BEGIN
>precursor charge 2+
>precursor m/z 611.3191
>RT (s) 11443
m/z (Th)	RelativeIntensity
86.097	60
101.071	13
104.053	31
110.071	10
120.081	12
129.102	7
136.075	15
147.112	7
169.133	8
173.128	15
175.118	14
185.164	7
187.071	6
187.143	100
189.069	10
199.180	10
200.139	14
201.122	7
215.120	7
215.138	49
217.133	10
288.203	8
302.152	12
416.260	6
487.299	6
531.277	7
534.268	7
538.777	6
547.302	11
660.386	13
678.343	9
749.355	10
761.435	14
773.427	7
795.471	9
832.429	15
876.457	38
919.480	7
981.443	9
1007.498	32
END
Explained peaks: 86.097 = Imm-L/I; 101.071 = Imm-Q; 104.053 = Imm-M; 175.118 = y1; 187.143 = a2; 215.138 = b2; 288.203 = y2; 416.260 = y3; 547.302 = y4; 660.386 = y5; 761.435 = y6; 876.457 = y7; 1007.498 = y8
Peptide candidates:
  TLMN(deam)TIMQLR	99%
Molecular formula: C51H92N14O16S2
Stretches of unproven order: T1-L2

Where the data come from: The sample was obtained from Homo sapiens. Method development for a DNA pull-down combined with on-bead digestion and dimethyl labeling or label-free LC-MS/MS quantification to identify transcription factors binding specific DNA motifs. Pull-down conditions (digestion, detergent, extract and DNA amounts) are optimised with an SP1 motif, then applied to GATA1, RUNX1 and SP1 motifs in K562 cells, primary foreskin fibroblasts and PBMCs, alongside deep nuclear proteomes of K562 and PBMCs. Sample conditions: strain: K562; treatment: none (nuclear proteome); extract: nuclear extract, FASP digest; method: label-free, SAX fractionation; fraction: SAX pH 11. Proteolysis was carried out with trypsin. Fragmentation = HCD.